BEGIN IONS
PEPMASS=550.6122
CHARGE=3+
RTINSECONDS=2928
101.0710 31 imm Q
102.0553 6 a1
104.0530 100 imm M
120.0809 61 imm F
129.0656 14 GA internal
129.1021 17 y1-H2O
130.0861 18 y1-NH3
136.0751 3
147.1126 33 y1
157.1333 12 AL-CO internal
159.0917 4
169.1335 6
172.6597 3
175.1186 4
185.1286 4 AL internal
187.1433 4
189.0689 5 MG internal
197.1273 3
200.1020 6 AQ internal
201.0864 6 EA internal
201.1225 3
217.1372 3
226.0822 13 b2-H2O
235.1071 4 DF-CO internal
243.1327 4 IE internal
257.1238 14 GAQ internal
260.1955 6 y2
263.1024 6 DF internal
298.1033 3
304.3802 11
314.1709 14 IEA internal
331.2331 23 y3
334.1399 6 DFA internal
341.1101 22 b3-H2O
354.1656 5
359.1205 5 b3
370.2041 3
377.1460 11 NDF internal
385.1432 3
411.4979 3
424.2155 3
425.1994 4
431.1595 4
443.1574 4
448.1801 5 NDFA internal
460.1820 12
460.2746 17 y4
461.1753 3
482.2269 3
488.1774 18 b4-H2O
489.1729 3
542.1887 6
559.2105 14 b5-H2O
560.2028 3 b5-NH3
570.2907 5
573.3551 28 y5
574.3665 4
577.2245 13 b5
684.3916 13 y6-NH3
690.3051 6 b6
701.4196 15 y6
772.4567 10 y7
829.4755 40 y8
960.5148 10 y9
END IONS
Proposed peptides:
1. ENDFALMGAQIEALK (99%)
Explained intensity: 85%; Precursor neutral mass: 1648.815 Da

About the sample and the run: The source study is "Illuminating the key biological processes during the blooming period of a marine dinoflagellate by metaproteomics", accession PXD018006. Sample source (organism): Prorocentrum donghaiense. Sample details: material: cells (field phytoplankton); setting: coastal sea, dinoflagellate bloom area; extract: tryptic peptides, high-pH reversed-phase fraction. Cleaved with trypsin. The peptide ions were fragmented by HCD; the mass spectrometer was Q Exactive HF.